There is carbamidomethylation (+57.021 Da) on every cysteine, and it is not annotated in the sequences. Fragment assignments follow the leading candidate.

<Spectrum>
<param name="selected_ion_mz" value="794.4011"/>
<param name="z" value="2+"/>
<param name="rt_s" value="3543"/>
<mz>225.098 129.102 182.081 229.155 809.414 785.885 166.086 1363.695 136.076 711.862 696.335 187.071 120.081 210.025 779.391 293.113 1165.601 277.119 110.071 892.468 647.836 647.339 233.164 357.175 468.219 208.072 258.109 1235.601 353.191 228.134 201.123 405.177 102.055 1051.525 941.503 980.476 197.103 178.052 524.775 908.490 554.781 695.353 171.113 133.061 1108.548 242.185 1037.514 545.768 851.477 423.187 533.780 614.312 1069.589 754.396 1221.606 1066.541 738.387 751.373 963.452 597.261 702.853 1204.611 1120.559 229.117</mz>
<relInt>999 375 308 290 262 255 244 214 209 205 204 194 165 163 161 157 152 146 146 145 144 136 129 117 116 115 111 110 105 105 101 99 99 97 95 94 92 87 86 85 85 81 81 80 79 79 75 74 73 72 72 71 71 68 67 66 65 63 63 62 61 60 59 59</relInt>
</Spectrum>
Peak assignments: imm(E) 102.055, imm(H) 110.071, imm(F) 120.081, y1 166.086, a2 197.103, internal EV-CO 201.123, b2 225.098, internal VQ 228.134, internal EV 229.117, internal IK 242.185, internal QE 258.109, y2-H2O 277.119, b3 353.191, internal EVQ 357.175, y3-H2O 405.177, y3 423.187, b4 468.219, b9-H2O^2+ 524.775, b9^2+ 533.780, b5 597.261, b11^2+ 647.339, b11^2+ M+1 647.836, b6 696.335, b12-H2O^2+ 702.853, b12^2+ 711.862, y6 779.391, precursor-NH3^2+ 785.885, b7 809.414, y7 892.468, b9 1066.541, b10 1165.601, y10 1235.601, y11 1363.695
Best hit: SHKDEVIKEVQEF [0.99]
Modified residues: none; Formula: C70H110N18O24; Theoretical neutral mass: 1586.7940 Da; Precursor error: -4.0 ppm; Bond coverage: 10 of 12; Source protein: CD9 antigen (CD9, P21926); Protein positions: 112-124; Neutral mass: 1586.788 Da; Residues whose order the peaks leave open: S1-H2, K8-E9

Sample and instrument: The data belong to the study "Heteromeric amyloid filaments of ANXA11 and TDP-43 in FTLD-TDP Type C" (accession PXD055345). Taxon: Homo sapiens. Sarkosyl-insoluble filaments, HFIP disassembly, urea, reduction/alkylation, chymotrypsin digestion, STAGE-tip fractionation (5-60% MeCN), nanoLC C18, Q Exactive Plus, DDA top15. Sample conditions: material: prefrontal cortex, sarkosyl-insoluble filament extract; clinical group: FTLD-TDP type C; extract: sarkosyl-insoluble, chymotrypsin digest; fraction: 1. The proteins underwent chymotrypsin digestion. How were the spectra acquired? On Q Exactive Plus, using HCD.